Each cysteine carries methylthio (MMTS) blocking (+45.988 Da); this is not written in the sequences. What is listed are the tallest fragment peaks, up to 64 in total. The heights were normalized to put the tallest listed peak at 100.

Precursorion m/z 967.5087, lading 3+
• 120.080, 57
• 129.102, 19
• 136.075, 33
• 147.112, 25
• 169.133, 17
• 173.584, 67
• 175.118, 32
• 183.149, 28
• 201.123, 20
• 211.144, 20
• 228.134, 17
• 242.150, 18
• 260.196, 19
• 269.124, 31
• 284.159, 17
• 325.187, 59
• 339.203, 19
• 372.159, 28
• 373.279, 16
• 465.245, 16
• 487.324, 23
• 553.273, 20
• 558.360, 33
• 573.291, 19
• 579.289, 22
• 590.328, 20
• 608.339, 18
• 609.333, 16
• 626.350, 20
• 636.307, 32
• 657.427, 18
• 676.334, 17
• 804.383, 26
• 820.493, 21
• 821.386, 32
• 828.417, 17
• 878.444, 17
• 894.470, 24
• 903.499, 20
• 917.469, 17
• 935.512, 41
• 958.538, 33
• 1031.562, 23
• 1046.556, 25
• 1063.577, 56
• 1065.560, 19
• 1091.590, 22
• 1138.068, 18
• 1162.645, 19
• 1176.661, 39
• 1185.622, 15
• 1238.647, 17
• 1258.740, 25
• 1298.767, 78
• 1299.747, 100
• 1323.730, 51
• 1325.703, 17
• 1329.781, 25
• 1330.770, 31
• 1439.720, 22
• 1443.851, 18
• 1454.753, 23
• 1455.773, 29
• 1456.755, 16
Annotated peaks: y1 (147.112); y2 (260.196); y3 (373.279); y4 (487.324); y5 (558.360); y6 (657.427); y7 (820.493); y8 (935.512); y9 (1063.577); y10 (1176.661); y11 (1323.730); y12 (1454.753); y20++ (1138.068); b2 (201.123); b6 (626.350); b9 (894.470); y1-H2O (129.102); y9-NH3 (1046.556); b3-H2O (284.159); b6-H2O (608.339); internal NPG (269.124); internal PLN (325.187); internal PGNPV (465.245); internal PVNNQ (553.273); internal PGNPVN (579.289); F immonium (120.080); Y immonium (136.075)
Peptide candidates:
  ISTPLNPGNPVNNQMFIQDYVANLLK (highly likely)
PTMs: none | Elemental formula: C130H206N34O39S | Calculated monoisotopic mass: 2899.4902 Da | Bonds covered: 15 of 25 | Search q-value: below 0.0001

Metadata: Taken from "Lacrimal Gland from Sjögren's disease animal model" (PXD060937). Sample source (organism): Mus musculus. Sample conditions: material: lacrimal gland; strain: NOR/LtJ (NOD-derived); health: Sjögren's disease model (dry eye); time: 38 weeks of age; extract: urea lysate, S-Trap tryptic digest. Proteins were subjected to digestion with trypsin. The peptide ions were fragmented by HCD; the mass spectrometer was Orbitrap Fusion ETD.